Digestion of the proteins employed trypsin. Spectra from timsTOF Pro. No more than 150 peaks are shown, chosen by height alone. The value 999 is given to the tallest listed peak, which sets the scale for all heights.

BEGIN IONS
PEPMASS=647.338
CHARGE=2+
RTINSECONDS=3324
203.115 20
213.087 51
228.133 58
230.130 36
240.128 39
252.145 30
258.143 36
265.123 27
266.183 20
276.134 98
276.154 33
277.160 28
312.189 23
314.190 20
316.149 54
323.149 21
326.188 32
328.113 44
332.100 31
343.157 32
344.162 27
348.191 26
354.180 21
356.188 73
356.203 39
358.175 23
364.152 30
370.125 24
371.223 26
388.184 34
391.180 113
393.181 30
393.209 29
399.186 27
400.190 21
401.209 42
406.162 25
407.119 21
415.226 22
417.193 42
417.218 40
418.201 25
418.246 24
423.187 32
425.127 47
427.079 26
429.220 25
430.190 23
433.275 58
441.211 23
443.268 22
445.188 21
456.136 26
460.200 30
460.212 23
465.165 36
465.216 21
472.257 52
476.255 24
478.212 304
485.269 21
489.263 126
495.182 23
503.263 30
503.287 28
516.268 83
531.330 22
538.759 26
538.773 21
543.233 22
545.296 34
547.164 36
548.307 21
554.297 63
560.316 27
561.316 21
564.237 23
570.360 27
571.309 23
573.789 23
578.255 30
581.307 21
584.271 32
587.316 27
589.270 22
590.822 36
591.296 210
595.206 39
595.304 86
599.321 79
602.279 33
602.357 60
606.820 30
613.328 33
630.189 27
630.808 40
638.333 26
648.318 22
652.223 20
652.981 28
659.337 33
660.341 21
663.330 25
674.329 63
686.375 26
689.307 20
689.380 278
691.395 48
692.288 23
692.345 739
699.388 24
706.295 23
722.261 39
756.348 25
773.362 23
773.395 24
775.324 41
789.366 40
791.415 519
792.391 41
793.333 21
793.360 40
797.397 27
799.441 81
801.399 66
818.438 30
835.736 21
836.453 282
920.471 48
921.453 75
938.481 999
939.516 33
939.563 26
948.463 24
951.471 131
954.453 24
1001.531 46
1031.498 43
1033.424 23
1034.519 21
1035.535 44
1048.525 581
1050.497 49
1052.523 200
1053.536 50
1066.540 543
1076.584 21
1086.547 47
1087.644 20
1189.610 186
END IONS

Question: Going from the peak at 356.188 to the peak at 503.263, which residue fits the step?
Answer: The difference is 147.075, which corresponds to phenylalanine (F), residue mass 147.068.

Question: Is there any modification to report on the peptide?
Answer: No modification to report.

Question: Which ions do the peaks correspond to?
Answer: 276.15 y(2) +EK, 391.18 y(3) +D, 478.21 y(4) +S, 591.30 y(5) +L, 692.35 y(6) +T, 791.42 y(7) +V, 938.48 y(8) +F, 1066.54 y(9) +Q, 228.13 b(2) +NL, 356.19 b(3) +Q, 503.26 b(4) +F, 258.14 y(2)-18, 460.20 y(4)-18, 674.33 y(6)-18, 773.40 y(7)-18, 920.47 y(8)-18, 921.45 y(8)-17, 1048.53 y(9)-18, 581.31 y(10)-18(2+), 799.44 b(7)-17, 638.33 precursor-18(2+), 276.13 internal QF, 316.15 internal LSD, 348.19 internal FVT, 417.19 internal TLSD, 445.19 internal LSDE

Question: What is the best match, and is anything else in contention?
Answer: NLQFVTLSDEK
How sure: 99%

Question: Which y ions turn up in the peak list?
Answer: y2, y3, y4, y5, y6, y7, y8 and y9.

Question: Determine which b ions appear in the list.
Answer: b2, b3 and b4.